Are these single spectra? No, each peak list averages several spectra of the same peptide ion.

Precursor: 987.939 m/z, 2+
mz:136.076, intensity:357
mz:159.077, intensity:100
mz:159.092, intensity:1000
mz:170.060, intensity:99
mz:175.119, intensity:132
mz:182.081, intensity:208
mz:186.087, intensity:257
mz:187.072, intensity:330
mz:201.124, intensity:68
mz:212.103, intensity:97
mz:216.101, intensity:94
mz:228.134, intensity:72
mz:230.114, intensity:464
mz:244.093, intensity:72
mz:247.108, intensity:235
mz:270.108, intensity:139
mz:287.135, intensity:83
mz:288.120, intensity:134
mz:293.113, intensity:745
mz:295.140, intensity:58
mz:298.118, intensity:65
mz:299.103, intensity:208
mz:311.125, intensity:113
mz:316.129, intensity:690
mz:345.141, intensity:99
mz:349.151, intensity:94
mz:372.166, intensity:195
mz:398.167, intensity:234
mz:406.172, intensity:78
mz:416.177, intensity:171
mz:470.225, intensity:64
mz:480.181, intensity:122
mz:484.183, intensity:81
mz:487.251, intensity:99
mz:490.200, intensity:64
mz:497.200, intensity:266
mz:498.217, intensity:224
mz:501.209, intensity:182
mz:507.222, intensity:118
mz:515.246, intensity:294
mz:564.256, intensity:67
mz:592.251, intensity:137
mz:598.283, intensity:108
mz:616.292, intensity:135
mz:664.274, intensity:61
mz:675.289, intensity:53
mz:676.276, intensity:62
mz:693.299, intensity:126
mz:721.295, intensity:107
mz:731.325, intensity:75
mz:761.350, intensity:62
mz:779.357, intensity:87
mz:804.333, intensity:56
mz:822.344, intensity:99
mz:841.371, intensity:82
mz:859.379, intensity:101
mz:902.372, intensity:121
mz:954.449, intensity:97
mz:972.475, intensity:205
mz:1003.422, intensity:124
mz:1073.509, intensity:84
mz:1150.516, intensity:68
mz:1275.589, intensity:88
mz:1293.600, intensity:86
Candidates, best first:
- GETQVTDQLTGYGQWEY, probability 0.99
PTMs: none
Chemical formula: C87H123N21O32
Explained intensity: 79%
Organism: Escherichia coli
Matched peaks:
- 136.076: Imm-Y
- 159.077: a2
- 159.092: Imm-W
- 182.081: y1
- 186.087: GQ internal
- 187.072: b2
- 201.124: VT internal
- 212.103: TQ-18 internal
- 216.101: DQ-28 internal
- 228.134: QV internal
- 230.114: TQ internal
- 244.093: DQ internal
- 270.108: b3-18
- 288.120: b3
- 293.113: y2-18
- 298.118: WE-18 internal
- 311.125: y2
- 316.129: WE internal
- 345.141: TDQ internal
- 349.151: YGQ internal
- 372.166: GQW internal
- 398.167: b4-18
- 406.172: GYGQ internal
- 416.177: b4
- 487.251: a5
- 497.200: y3
- 498.217: b5-17
- 501.209: GQWE internal
- 515.246: b5
- 598.283: b6-18
- 616.292: b6
- 664.274: y5-18
- 731.325: b7
- 841.371: b8-18
- 859.379: b8
- 902.372: y7
- 954.449: b9-18
- 972.475: b9
- 1003.422: y8
- 1073.509: b10
- 1275.589: b12-18
- 1293.600: b12

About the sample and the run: Species of origin: Escherichia coli. MS/MS fragmentation: HCD.